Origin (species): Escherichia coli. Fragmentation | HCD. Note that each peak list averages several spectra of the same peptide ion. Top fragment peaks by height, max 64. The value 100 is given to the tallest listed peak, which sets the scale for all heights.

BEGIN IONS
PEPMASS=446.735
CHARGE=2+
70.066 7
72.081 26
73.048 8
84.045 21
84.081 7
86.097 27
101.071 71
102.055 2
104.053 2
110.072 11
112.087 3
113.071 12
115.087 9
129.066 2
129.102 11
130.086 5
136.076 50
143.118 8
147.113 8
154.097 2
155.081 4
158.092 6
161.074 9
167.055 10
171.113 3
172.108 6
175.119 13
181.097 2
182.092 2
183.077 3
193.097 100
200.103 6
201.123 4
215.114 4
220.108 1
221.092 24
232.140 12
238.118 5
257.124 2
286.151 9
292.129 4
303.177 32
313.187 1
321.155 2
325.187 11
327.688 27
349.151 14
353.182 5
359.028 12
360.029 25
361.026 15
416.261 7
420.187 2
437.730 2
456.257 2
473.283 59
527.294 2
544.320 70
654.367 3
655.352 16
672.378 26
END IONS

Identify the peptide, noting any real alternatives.
GYQAGIAGR, near certain, 99%

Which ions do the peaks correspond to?
175.119 [y1]; 232.140 [y2]; 303.177 [y3]; 416.261 [y4]; 473.283 [y5]; 544.320 [y6]; 672.378 [y7]; 221.092 [b2]; 349.151 [b3]; 420.187 [b4]; 158.092 [y1-NH3]; 215.114 [y2-NH3]; 286.151 [y3-NH3]; 456.257 [y5-NH3]; 527.294 [y6-NH3]; 655.352 [y7-NH3]; 193.097 [a2]; 321.155 [a3]; 437.730 [parent-H2O 2+]; 129.066 [int AG]; 143.118 [int GI-CO]; 171.113 [int GI]; 172.108 [int QA-CO]; 200.103 [int QA]; 257.124 [int QAG]; 292.129 [int YQ]; 313.187 [int AGIA]; 84.045 [imm(Q-NH3)]; 86.097 [imm(L/I)]; 101.071 [imm(Q)]; 112.087 [imm(R-NH3)]; 136.076 [imm(Y)]